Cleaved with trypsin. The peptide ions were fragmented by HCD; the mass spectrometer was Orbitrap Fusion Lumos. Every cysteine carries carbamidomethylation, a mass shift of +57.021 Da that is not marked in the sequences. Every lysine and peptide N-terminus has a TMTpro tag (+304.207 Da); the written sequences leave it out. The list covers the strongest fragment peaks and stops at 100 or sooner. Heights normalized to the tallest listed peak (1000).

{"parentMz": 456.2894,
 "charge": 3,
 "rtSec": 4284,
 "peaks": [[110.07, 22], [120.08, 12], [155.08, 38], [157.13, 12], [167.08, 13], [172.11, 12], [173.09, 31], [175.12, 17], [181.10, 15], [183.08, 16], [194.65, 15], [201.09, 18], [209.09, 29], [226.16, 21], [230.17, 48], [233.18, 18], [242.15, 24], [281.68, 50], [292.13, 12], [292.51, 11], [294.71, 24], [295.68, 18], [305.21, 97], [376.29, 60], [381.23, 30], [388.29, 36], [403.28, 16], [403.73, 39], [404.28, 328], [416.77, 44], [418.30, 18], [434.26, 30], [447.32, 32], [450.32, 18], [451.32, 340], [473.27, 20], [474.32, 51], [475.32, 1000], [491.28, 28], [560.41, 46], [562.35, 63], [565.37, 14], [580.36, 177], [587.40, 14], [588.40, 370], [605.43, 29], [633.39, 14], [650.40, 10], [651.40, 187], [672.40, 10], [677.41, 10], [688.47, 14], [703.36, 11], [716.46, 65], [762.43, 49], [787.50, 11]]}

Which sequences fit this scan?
{"VALQAEK": "probable"}

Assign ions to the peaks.
- b2+, 475.32
- b3+, 588.40
- y1+, 451.32
- b1+, 404.28
- y3+, 651.40
- y2+, 580.36
- intact tag, 305.21
- b4+, 716.46
- y2-H2O+, 562.35
- a1+, 376.29
- y2-H2O++, 281.68
- y4-NH3+, 762.43
- a3+, 560.41
- a2+, 447.32
- internal AE-CO, 173.09
- y4-H2O++, 381.23
- internal LQ, 242.15
- y1++, 226.16
- internal AE, 201.09
- internal AE-H2O, 183.08
- y3-H2O+, 633.39
- a4+, 688.47
- b5+, 787.50